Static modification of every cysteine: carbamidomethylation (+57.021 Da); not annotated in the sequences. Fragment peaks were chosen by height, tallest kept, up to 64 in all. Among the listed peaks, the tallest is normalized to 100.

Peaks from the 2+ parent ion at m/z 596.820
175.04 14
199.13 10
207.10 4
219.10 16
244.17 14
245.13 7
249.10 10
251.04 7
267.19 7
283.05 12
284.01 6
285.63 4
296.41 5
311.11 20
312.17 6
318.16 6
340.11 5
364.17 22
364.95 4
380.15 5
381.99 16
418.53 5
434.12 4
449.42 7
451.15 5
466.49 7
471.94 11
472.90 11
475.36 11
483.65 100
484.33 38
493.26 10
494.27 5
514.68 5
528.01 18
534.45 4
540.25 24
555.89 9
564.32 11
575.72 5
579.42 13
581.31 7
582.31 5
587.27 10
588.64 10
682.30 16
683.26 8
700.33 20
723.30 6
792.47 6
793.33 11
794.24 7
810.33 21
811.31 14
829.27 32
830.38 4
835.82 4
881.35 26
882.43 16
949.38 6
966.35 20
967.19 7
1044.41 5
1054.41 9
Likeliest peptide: LLHEIDNNPK
Probability: 99%
PTMs: none; Chemical formula: C52H85N15O17; Bond coverage: 6 of 9; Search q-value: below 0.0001; Species: Filifactor alocis
Ion assignments:
244.17,y2 +PK
587.27,y5 +DNN
700.33,y6 +I
829.27,y7 +E
966.35,y8 +H
483.65,y8^2
540.25,y9^2 +L
364.17,b3 +LLH
493.26,b4 +E
340.11,y3-H2O
682.30,y6-H2O
199.13,a2
830.38,y7+i
967.19,y8+i

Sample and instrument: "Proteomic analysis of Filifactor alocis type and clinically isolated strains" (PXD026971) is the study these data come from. The biological material was derived from Filifactor alocis. Conditions of this sample: material: cells; medium: fastidious anaerobe agar; time: 3 days; extract: tryptic digest (PreOmics iST). Digestion protease: trypsin. Tandem mass spectra were obtained on Orbitrap Fusion by means of HCD fragmentation. Low-resolution MS/MS; allow 0.5 m/z on fragment masses.